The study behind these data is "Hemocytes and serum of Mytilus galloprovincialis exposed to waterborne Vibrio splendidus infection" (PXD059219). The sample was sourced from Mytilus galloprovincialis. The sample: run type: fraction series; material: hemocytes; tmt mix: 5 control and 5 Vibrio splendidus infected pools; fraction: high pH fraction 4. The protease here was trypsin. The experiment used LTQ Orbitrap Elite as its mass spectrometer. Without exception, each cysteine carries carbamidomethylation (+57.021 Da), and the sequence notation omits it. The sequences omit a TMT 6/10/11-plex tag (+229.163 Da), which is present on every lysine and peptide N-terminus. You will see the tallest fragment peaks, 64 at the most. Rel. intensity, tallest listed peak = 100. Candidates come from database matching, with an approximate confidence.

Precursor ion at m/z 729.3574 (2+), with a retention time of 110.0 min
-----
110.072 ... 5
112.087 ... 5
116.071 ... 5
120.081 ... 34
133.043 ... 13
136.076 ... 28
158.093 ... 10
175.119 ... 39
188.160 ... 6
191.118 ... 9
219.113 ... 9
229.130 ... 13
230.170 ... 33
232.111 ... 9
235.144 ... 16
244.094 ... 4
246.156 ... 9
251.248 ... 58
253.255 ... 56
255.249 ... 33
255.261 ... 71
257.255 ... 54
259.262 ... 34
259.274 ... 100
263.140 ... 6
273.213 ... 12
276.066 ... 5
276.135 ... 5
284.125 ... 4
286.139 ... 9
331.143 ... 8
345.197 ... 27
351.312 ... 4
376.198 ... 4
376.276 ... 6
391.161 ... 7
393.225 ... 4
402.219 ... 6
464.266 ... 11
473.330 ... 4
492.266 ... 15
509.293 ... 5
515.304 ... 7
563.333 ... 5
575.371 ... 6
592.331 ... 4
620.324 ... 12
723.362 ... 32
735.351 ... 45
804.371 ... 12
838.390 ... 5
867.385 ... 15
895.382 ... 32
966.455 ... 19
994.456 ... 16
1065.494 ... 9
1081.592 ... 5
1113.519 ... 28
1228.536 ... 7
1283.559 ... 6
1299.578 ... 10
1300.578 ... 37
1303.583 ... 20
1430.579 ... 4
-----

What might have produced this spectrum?
  DFQDCVAFAR (prob. 0.99)

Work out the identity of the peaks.
- 175.119: y1
- 246.156: y2
- 393.225: y3
- 464.266: y4
- 563.333: y5
- 723.362: y6
- 838.390: y7
- 966.455: y8
- 1113.519: y9
- 345.197: b1
- 492.266: b2
- 620.324: b3
- 735.351: b4
- 895.382: b5
- 994.456: b6
- 1065.494: b7
- 158.093: y1-NH3
- 229.130: y2-NH3
- 376.198: y3-NH3
- 592.331: a3
- 867.385: a5
- 331.143: int(CVA)
- 391.161: int(FQD)
- 112.087: R-NH3 immonium
- 120.081: F immonium
- 133.043: C(cam) immonium
- 230.170: cleaved tag

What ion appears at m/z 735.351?
m/z 735.351 = b4; the first 4 residues (DFQD), charge 1+.

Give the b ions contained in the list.
b1, b2, b3, b4, b5, b6 and b7.

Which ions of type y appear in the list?
y1, y2, y3, y4, y5, y6, y7, y8 and y9.